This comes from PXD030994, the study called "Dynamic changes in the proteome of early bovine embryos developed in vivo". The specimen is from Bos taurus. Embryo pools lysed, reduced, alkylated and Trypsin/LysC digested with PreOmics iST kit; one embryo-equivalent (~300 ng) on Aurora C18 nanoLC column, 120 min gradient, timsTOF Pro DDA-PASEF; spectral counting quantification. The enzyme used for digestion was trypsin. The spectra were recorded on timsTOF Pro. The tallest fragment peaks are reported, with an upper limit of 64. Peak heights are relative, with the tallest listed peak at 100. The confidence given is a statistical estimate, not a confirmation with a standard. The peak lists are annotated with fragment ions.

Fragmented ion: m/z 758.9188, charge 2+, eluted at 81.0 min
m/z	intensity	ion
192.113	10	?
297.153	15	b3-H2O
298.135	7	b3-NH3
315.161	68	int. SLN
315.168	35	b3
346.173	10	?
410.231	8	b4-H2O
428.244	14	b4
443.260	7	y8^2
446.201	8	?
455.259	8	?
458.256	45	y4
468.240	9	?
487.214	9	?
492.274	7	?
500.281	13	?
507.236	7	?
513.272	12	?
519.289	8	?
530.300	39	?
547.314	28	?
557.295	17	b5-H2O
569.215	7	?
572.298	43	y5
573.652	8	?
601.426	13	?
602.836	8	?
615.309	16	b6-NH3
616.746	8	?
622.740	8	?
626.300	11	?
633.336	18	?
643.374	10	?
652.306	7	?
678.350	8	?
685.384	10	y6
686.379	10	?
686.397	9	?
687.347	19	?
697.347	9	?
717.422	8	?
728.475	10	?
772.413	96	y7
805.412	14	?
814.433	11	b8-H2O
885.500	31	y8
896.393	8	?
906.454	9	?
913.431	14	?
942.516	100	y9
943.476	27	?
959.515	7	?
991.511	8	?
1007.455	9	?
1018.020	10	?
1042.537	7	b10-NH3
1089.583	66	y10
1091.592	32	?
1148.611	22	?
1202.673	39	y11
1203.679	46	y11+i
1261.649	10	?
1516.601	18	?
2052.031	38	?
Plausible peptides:
- NSIIFGISLNPDVK (0.99)
Modifications: none
Explained intensity: 55%
Cleavages seen: 8 of 13
Measured neutral mass: 1515.823 Da
Order taken from the database: N1-I3, P11-K14